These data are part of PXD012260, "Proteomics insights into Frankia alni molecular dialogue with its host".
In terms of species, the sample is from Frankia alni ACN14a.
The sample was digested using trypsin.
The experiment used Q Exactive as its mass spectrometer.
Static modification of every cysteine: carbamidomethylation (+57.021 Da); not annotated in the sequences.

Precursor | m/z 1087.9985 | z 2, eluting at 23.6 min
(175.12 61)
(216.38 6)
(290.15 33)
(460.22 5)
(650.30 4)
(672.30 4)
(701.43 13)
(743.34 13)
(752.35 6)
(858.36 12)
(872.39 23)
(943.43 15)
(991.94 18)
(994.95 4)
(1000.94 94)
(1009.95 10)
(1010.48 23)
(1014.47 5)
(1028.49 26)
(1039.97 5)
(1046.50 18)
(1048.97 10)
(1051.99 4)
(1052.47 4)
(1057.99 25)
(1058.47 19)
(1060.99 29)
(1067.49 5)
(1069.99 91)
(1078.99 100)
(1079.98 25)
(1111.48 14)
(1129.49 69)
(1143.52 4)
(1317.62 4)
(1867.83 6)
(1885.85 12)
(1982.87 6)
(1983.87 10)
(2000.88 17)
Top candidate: APAGYPDADRDPYGRAPDDR
Probability correct: 90%
Modifications: none
Molecular formula: C92H135N29O33
Precursor mass error: +2.2 ppm
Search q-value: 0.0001
From protein: FHA domain-containing protein (FRAAL6520, Q0RBP1)
Organism: Frankia alni
Order taken from the database: P2-Y5, P6-D7, P12-D18
Marked peaks: y1 175.12, y2 290.15, b5 460.22, y11-H2O 2+ 650.30, b7 672.30, b8 743.34, y13 2+ 752.35, b9 858.36, b18 2+ 943.43, b19-H2O 2+ 991.94, y18-H2O 2+ 994.95, b19 2+ 1000.94, b10 1014.47, y9-H2O 1028.49, y9 1046.50, y19 2+ 1052.47, p-H2O 2+ 1078.99, b11-H2O 1111.48, b11 1129.49, y10-H2O 1143.52, y11 1317.62, b18-H2O 1867.83, b18 1885.85, b19-H2O 1982.87, b19-NH3 1983.87, b19 2000.88